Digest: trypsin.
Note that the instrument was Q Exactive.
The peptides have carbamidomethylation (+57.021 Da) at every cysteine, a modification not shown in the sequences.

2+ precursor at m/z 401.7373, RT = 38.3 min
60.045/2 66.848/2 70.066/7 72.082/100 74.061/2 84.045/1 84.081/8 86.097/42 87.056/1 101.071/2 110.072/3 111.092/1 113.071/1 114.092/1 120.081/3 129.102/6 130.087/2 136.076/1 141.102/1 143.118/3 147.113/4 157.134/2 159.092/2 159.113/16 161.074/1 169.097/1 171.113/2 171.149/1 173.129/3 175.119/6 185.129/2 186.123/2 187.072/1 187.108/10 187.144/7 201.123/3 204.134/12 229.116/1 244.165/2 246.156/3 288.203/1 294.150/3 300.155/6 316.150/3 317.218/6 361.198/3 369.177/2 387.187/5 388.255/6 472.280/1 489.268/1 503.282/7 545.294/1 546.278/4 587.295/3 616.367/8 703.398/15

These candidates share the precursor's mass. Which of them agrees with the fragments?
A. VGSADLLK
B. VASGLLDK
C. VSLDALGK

Option C. How many b and y ions does each candidate match? 2 for A, 3 for B and 8 for C.

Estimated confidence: 99%
Matched peaks:
mz,ion
60.05,immonium S
72.08,immonium V
84.08,immonium K-NH3
86.10,immonium L/I
129.10,y1-H2O
130.09,y1-NH3
143.12,int LG-CO
147.11,y1
157.13,int AL-CO
159.11,a2
169.10,b2-H2O
171.11,int LG
173.13,int SL-CO
185.13,int AL
186.12,y2-H2O
187.07,int DA
187.11,b2
201.12,int SL
204.13,y2
229.12,int LD
300.16,int LDA
316.15,int SLD
317.22,y3
387.19,int SLDA
388.26,y4
503.28,y5
616.37,y6
703.40,y7